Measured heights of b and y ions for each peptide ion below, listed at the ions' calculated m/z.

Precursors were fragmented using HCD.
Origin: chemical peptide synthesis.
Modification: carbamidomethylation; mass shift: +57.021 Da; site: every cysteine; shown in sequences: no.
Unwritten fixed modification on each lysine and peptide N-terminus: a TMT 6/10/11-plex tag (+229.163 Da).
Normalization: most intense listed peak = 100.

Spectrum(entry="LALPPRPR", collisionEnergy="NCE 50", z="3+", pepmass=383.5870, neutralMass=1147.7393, mz=np.array([343.254, 414.291, 175.119, 272.172, 311.693, 525.326, 527.375, 263.166, 368.235, 622.378]), i=np.array([100, 54, 41, 35, 4, 4, 4, 3, 3, 3]), ann=["b(1)", "b(2)", "y(1)", "y(2)", "y(5)++", "y(4)", "b(3)", "y(4)++", "y(6)++", "y(5)"])

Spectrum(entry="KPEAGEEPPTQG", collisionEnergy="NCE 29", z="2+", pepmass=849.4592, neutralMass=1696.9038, mz=np.array([499.251, 1199.667, 648.864, 600.337, 587.428, 811.943, 747.914, 1070.625, 535.816, 1111.490, 402.198, 204.098, 697.390, 813.523, 941.582]), i=np.array([100, 75, 51, 36, 26, 26, 21, 11, 9, 8, 6, 4, 4, 4, 3]), ann=["y(5)", "b(7)", "b(8)++", "b(7)++", "b(1)", "b(11)++", "b(10)++", "b(6)", "b(6)++", "y(11)", "y(4)", "y(2)", "b(9)++", "b(3)", "b(5)"])

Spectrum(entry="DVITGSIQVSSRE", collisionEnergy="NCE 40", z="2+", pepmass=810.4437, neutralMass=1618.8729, mz=np.array([345.197, 444.266, 802.451, 557.350, 1063.538, 715.419, 658.397, 1275.690, 915.535, 962.490, 1176.622, 1043.593, 391.194, 478.226, 577.294, 705.353, 304.162, 736.917, 818.437, 905.469, 1142.662, 148.060]), i=np.array([100, 55, 33, 25, 13, 12, 10, 10, 9, 9, 9, 8, 6, 6, 5, 5, 4, 3, 3, 2, 2, 1]), ann=["b(1)", "b(2)", "b(6)", "b(3)", "y(10)", "b(5)", "b(4)", "y(12)", "b(7)", "y(9)", "y(11)", "b(8)", "y(3)", "y(4)", "y(5)", "y(6)", "y(2)", "b(12)++", "y(7)", "y(8)", "b(9)", "y(1)"])

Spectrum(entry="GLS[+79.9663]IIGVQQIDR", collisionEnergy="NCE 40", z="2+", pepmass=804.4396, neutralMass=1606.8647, mz=np.array([175.119, 287.192, 400.276, 815.437, 928.521, 1041.605, 290.146, 403.230, 531.289, 659.347, 758.416, 850.464, 793.442, 949.532, 567.274, 1318.733]), i=np.array([100, 48, 29, 23, 17, 11, 8, 6, 6, 6, 5, 4, 2, 2, 1, 1]), ann=["y(1)", "b(1)", "b(2)", "y(7)", "y(8)", "y(9)", "y(2)", "y(3)", "y(4)", "y(5)", "y(6)", "b(6)", "b(5)", "b(7)", "b(3)", "b(10)"])

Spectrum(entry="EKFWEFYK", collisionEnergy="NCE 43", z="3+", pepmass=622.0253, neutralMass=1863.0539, mz=np.array([376.276, 359.213, 539.339, 686.407, 589.834, 815.450, 432.273, 525.313, 716.471, 358.739, 863.539, 1001.529, 1178.661, 1049.618, 1148.598, 753.431]), i=np.array([100, 82, 82, 64, 60, 42, 37, 34, 34, 31, 28, 23, 16, 11, 11, 3]), ann=["y(1)", "b(1)", "y(2)", "y(3)", "b(5)++", "y(4)", "b(3)++", "b(4)++", "b(2)", "b(2)++", "b(3)", "y(5)", "b(5)", "b(4)", "y(6)", "y(7)++"])

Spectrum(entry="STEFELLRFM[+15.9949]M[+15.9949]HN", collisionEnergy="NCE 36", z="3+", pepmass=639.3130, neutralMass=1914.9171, mz=np.array([547.292, 270.120, 823.404, 603.340, 750.392, 133.061, 694.361, 676.874, 936.488, 418.250, 317.202, 823.910, 417.155, 1049.572, 711.259, 892.439, 490.726, 564.190]), i=np.array([100, 66, 66, 61, 57, 56, 44, 35, 18, 14, 11, 10, 6, 5, 2, 2, 1, 1]), ann=["b(3)", "y(2)", "b(5)", "b(8)++", "b(10)++", "y(1)", "b(4)", "b(9)++", "b(6)", "b(2)", "b(1)", "b(11)++", "y(3)", "b(7)", "y(5)", "b(12)++", "y(7)++", "y(4)"])

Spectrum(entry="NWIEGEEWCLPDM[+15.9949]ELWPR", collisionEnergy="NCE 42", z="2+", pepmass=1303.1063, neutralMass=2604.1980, mz=np.array([344.213, 530.292, 272.172, 643.377, 571.335, 772.419, 958.483, 1087.526, 175.119, 458.251, 829.441, 700.378, 1273.605, 1433.636, 847.413]), i=np.array([100, 62, 31, 25, 22, 18, 14, 14, 13, 9, 8, 7, 3, 2, 1]), ann=["b(1)", "b(2)", "y(2)", "b(3)", "y(4)", "b(4)", "b(6)", "b(7)", "y(1)", "y(3)", "b(5)", "y(5)", "b(8)", "b(9)", "y(6)"])

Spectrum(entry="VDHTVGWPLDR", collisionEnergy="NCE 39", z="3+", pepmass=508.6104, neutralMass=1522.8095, mz=np.array([444.266, 500.283, 743.383, 291.166, 175.119, 341.690, 581.324, 842.452, 419.735, 686.362, 250.645, 403.230, 682.372, 838.462, 290.146, 329.239, 943.500, 781.441, 391.224, 512.774]), i=np.array([100, 86, 73, 62, 56, 41, 35, 22, 13, 11, 10, 10, 9, 8, 6, 6, 4, 3, 2, 1]), ann=["b(2)", "y(4)", "y(6)", "b(3)++", "y(1)", "b(4)++", "b(3)", "y(7)", "b(6)++", "y(5)", "y(4)++", "y(3)", "b(4)", "b(6)", "y(2)", "b(1)", "y(8)", "b(5)", "b(5)++", "b(7)++"])

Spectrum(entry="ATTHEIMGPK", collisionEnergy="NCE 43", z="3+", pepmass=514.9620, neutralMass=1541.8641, mz=np.array([503.303, 320.684, 385.206, 530.350, 473.328, 661.390, 376.276, 402.255, 640.362, 769.404, 237.168, 301.207, 774.474, 441.748, 903.517]), i=np.array([100, 74, 69, 54, 39, 36, 35, 23, 21, 10, 8, 8, 7, 5, 2]), ann=["b(3)", "b(4)++", "b(5)++", "y(3)", "y(2)", "y(4)", "y(1)", "b(2)", "b(4)", "b(5)", "y(2)++", "b(1)", "y(5)", "b(6)++", "y(6)"])

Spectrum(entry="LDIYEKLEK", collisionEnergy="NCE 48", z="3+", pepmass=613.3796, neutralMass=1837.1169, mz=np.array([458.281, 376.276, 343.254, 571.365, 505.318, 618.402, 734.429, 863.471, 488.334, 552.855, 610.868, 634.387, 748.442, 667.410]), i=np.array([100, 38, 21, 20, 15, 15, 9, 9, 4, 2, 2, 2, 2, 1]), ann=["b(2)", "y(1)", "b(1)", "b(3)", "y(2)", "y(3)", "b(4)", "b(5)", "y(4)++", "y(5)++", "b(6)++", "y(6)++", "y(8)++", "b(7)++"])

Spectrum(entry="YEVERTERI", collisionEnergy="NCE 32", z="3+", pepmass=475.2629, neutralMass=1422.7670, mz=np.array([522.276, 451.756, 337.701, 568.793, 518.293, 621.345, 453.748, 393.234, 288.203, 750.387, 417.246, 132.102, 516.278, 504.272, 402.222, 259.650, 646.843]), i=np.array([100, 63, 35, 35, 32, 32, 23, 21, 17, 13, 11, 7, 6, 5, 4, 3, 1]), ann=["b(2)", "y(7)++", "y(5)++", "b(7)++", "y(4)", "b(3)", "b(5)++", "b(1)", "y(2)", "b(4)", "y(3)", "y(1)", "y(8)++", "b(6)++", "y(6)++", "y(4)++", "b(8)++"])